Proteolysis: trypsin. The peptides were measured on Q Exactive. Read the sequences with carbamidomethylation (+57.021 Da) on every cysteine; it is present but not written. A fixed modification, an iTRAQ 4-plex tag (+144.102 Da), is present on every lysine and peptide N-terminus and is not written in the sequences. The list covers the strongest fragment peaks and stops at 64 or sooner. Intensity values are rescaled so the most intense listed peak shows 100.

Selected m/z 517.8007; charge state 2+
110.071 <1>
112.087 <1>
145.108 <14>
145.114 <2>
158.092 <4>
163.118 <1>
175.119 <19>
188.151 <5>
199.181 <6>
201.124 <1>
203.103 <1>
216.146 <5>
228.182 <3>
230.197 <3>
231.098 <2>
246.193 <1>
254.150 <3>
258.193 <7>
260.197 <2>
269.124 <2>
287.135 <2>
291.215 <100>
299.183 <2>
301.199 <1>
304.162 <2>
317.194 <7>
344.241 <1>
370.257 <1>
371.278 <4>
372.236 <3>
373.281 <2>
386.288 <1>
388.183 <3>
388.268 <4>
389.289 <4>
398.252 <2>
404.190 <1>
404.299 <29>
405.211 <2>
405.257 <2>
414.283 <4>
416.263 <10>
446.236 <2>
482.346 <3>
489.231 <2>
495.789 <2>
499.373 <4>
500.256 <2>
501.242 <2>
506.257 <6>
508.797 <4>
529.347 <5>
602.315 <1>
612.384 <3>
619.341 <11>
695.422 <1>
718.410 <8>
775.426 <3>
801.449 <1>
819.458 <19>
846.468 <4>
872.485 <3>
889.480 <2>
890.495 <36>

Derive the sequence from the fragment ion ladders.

A neutral mass of 1033.587 Da follows from the precursor at m/z 517.8007 with charge 2+.

y ions, from the C-terminus, starting at water plus a proton (19.018):
y1 175.119: +156.101 = R
y2 304.162: +129.043 = E
y3 405.211: +101.049 = T
y4 506.257: +101.046 = T
y5 619.341: +113.084 = L/I
y6 718.410: +99.069 = V
y7 819.458: +101.048 = T
What is left from the last y ion to MH+: 215.14 = A with the terminal +144.10

Here is the b series, read from the N-terminus and starting from a proton (1.007):
b1 216.146: +215.139 = A with the terminal +144.10
b2 317.194: +101.048 = T
b3 416.263: +99.069 = V
b4 529.347: +113.084 = L/I

The peptide that matches is ATVLTTER, with a calculated mass of 1033.589 Da. These steps cannot tell L from I.

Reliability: 0.99
Peak annotations:
175.12,y1+
304.16,y2+
405.21,y3+
506.26,y4+
619.34,y5+
718.41,y6+
819.46,y7+
216.15,b1+
317.19,b2+
416.26,b3+
529.35,b4+
158.09,y1-NH3+
287.14,y2-NH3+
388.18,y3-NH3+
489.23,y4-NH3+
602.32,y5-NH3+
801.45,y7-H2O+
299.18,b2-H2O+
398.25,b3-H2O+
612.38,b5-H2O+
188.15,a1+
388.27,a3+
508.80,prec-H2O++
112.09,Imm-R-NH3
145.11,intact tag